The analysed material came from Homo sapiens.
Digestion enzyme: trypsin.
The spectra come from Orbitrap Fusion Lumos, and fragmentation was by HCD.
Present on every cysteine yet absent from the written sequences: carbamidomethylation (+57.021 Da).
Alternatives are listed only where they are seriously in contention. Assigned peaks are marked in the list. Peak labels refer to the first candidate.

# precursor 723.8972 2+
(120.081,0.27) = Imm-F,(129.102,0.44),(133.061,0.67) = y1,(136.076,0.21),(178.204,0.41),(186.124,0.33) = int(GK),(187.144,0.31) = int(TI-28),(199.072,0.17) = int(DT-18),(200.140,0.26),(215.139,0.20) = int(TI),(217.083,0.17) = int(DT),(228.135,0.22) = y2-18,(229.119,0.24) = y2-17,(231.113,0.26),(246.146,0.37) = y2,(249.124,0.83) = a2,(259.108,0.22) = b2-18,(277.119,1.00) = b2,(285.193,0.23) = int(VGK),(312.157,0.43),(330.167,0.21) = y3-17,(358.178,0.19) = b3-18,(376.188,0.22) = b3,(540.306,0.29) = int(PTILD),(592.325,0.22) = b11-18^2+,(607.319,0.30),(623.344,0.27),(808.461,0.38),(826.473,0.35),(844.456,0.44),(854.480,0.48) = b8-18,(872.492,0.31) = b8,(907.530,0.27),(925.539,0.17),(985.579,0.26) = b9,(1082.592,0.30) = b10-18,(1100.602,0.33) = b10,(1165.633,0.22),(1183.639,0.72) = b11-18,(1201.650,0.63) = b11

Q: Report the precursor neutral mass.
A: That works out to 1445.780 Da: (m/z − 1.00728) × 2.

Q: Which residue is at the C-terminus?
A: Asparagine, written N.

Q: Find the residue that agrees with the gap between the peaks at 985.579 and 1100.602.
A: Measured gap 115.023 versus residue mass 115.027: a match to aspartate (D).

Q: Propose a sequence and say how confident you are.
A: {"EFVGKPTILDTIN": 0.99}

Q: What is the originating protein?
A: Histone-lysine N-methyltransferase SETD5 (SETD5, Q9C0A6), residues 242 to 254.

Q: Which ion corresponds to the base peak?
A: m/z 277.119: b2, the first 2 residues (EF), charge 1+.